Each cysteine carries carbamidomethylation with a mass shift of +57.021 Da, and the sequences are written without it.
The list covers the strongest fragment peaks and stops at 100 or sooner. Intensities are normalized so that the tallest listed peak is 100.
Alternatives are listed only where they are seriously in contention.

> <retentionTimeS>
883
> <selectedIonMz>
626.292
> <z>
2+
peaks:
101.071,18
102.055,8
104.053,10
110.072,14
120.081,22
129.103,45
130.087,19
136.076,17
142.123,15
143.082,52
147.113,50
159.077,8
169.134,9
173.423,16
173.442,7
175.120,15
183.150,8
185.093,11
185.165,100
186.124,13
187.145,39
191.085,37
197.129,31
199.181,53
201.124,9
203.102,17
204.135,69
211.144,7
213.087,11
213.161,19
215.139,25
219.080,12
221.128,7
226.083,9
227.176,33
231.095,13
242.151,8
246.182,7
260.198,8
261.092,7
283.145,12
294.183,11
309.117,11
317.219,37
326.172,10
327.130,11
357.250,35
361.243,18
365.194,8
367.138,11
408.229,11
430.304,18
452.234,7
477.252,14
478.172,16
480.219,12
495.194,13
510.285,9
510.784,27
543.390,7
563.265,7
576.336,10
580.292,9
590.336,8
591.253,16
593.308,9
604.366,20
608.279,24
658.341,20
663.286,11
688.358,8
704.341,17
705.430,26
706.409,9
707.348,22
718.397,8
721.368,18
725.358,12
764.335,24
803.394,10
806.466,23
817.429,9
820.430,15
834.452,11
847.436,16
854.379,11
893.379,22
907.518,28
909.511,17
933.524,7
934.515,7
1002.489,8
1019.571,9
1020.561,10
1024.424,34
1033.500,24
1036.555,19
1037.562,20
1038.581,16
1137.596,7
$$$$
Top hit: SMGEEQICAVK, probability 90%
Modifications: only the fixed ones | Calculated mass: 1250.5635 Da | Share of listed intensity explained: 18% | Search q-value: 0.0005 | Termini: one end was not made by the enzyme | Residues whose order the peaks leave open: S1-M2, G3-E4
Peak identities: imm. Q 101.071; imm. E 102.055; imm. M 104.053; y1-18 129.103; y1-17 130.087; y1 147.113; a2 191.085; b2 219.080; y2 246.182; y3 317.219; y4 477.252; y5 590.336; y6 718.397; y7 847.436; y9 1033.500

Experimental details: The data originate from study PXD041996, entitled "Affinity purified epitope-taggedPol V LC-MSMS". In terms of species, the sample is from Arabidopsis thaliana. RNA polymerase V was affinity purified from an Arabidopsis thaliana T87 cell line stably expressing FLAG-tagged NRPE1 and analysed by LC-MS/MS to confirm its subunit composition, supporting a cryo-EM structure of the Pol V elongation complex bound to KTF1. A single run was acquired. Anti-FLAG affinity purification of Pol V from T87 cells, anion exchange, filter-aided urea/IAA processing, trypsin digestion; C18 nanoLC 60 min gradient, Q Exactive data-dependent top 10 HCD. Sample details: strain: T87 cell line; material: cultured cells; genotype: stably expressing 3xFLAG-10xHis-NRPE1 and GFP; extract: anti-FLAG affinity purified Pol V complex; medium: JPL3 medium. Protease used: trypsin. The spectra come from Q Exactive, and fragmentation was by HCD.